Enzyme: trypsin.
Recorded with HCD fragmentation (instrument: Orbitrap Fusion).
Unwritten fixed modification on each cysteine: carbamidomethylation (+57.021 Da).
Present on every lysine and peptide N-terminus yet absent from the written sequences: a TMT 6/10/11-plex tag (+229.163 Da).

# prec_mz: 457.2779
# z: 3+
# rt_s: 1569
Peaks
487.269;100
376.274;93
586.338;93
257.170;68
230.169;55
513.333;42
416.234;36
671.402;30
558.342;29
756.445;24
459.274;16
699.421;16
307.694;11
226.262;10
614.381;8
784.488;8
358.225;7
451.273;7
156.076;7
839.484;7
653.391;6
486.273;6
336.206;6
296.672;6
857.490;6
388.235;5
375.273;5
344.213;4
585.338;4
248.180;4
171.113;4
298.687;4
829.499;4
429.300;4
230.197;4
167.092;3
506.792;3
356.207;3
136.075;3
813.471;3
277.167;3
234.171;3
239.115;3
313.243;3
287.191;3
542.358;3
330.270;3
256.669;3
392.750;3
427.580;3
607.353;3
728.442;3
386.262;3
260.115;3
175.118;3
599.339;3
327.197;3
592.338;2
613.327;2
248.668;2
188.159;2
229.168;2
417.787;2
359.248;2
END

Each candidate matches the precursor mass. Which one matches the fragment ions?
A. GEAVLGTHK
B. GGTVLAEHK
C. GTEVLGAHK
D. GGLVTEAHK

It's A: GEAVLGTHK. Matched fragment ions of the b and y series: 16 for A, 7 for B, 6 for C and 6 for D.

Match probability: 0.99
Ion assignments: 171.113 internal-AV; 230.169 whole tag; 239.115 internal-TH; 257.170 y2 2+; 287.191 b1; 298.687 y3-H2O 2+; 307.694 y3 2+; 327.197 y4-H2O 2+; 336.206 y4 2+; 359.248 y1-NH3; 376.274 y1; 388.235 a2; 392.750 y5 2+; 416.234 b2; 451.273 parent-H2O 3+; 459.274 a3; 487.269 b3; 513.333 y2; 558.342 a4; 586.338 b4; 614.381 y3; 653.391 y4-H2O; 671.402 y4; 699.421 b5; 756.445 b6; 784.488 y5; 829.499 a7; 839.484 b7-H2O; 857.490 b7